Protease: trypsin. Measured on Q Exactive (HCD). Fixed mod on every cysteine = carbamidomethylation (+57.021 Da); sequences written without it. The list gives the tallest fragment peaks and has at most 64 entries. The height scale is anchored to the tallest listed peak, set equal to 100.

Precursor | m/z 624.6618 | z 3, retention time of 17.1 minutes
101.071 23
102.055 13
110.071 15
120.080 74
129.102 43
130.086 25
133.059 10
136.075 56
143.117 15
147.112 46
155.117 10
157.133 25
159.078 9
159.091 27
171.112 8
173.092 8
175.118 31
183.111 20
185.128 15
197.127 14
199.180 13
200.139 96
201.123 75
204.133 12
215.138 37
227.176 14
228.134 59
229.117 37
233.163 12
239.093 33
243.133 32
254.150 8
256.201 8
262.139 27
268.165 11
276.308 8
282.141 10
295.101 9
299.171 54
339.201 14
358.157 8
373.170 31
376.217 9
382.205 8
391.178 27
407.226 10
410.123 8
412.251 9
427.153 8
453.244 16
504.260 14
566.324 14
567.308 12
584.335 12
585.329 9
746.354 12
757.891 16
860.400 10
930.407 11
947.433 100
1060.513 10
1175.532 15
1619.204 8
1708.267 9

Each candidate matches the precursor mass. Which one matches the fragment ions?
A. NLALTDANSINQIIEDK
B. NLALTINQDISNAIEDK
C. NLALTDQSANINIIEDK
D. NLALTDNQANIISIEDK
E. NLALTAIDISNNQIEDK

E (NLALTAIDISNNQIEDK). In terms of matched b and y ions, the counts are 7 for A, 7 for B, 7 for C, 7 for D and 13 for E.

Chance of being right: 99%
Marked peaks:
947.433 y8
200.139 a2
201.123 int. IS
228.134 b2
299.171 b3
147.112 y1
129.102 y1-18
229.117 int. ID
215.138 int. LT
243.133 int. IE
373.170 y3-18
262.139 y2
391.178 y3
130.086 y1-17
157.133 int. LA-28
101.071 imm. Q
183.111 int. IS-18
185.128 int. LA
1175.532 y10
197.127 int. LT-18
504.260 y4
566.324 b6-18
102.055 imm. E
584.335 b6
746.354 y6
567.308 b6-17
930.407 y8-17
282.141 b3-17
1060.513 y9
860.400 y7
412.251 b4
173.092 int. TA
358.157 int. IED